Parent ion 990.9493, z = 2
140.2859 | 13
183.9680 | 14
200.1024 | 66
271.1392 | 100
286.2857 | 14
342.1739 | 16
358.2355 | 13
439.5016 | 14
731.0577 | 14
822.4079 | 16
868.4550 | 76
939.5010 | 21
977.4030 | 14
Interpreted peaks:
200.1024 b2
271.1392 b3
868.4550 y7
939.5010 y8
Peptide: AQAYASGDDYAPYNYLAK
How sure: 0.60
Observed mass: 1979.884 Da

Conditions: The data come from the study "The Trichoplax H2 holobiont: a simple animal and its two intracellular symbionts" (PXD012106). Material from Trichoplax sp. H2 was analysed. Experimental condition: material: whole animals. Proteins were digested with trypsin. Data were collected with HCD fragmentation on Q Exactive.